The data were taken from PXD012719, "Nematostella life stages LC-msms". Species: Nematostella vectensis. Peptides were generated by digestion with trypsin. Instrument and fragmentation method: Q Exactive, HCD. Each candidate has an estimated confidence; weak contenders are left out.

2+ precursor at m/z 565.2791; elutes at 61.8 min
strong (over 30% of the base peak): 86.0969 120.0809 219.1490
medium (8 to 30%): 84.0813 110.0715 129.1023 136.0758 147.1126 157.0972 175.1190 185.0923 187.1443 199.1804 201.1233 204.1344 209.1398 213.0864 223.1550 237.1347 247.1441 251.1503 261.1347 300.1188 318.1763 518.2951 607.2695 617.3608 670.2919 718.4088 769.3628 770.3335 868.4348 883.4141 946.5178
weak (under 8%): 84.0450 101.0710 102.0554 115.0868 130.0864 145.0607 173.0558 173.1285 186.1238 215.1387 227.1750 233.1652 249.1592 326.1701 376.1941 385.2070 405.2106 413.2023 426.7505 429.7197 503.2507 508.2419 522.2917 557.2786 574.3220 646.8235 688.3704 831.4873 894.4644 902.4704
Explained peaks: y1 +K (147.11) | y2 +G (204.13) | y4 +NS (405.21) | y6 +SD (607.27) | y7 +Y (770.33) | y8 +I (883.41) | b2 +FV (247.14) | y1-H2O (129.10) | y1-NH3 (130.09) | y2-H2O (186.12) | a2 (219.15) | internal SG (145.06) | Imm-K-NH3 (84.08) | Imm-L/I (86.10) | Imm-F (120.08) | Imm-Y (136.08)
Call: FVIYSDNSGK (confidence 99%)
Explained intensity: 46%
Bond coverage: 6 of 9
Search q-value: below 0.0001
Protein match: Uncharacterized protein (NEMVEDRAFT_v1g105041, A7S559)
Residues: 257-266
Protein's organism: Nematostella vectensis
Measured neutral mass: 1128.544 Da